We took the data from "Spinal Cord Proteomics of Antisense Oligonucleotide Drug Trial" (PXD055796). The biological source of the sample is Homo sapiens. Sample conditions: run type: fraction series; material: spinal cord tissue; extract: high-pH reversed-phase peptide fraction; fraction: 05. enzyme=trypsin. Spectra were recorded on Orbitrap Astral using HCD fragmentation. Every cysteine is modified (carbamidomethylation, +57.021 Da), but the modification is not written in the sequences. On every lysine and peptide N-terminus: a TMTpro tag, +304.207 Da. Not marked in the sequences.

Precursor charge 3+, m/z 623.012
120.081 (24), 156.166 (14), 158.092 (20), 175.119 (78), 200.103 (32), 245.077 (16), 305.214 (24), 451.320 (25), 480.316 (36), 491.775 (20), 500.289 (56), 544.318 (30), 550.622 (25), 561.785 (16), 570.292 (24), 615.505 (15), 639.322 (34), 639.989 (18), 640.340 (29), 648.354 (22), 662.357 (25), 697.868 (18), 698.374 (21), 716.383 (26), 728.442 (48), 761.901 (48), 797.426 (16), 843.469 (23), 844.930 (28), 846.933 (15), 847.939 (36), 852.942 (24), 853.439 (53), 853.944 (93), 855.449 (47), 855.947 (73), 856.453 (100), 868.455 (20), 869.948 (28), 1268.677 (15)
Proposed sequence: MFGIDRDAIAQAVR
Estimated confidence: high, 99%
Modifications: only the fixed ones
Molecular formula: C75[13C]7H136N22[15N]2O23S
Calculated mass: 1866.0106 Da
Intensity explained: 43%
Protein: Transketolase (TKT, P29401)
Position in protein: 604-617
Species: Homo sapiens
Peak labels: 120.08 immonium F, 158.09 y1-NH3, 175.12 y1, 305.21 whole tag, 491.78 y9-NH3²⁺, 500.29 y9²⁺, 544.32 y5, 561.79 b7-NH3²⁺, 570.29 b7²⁺, 640.34 b3, 662.36 b9²⁺, 697.87 b10²⁺, 698.37 b10²⁺ iso1, 716.38 y13²⁺, 728.44 y7, 761.90 b11²⁺, 797.43 b12²⁺, 843.47 y8, 868.46 b5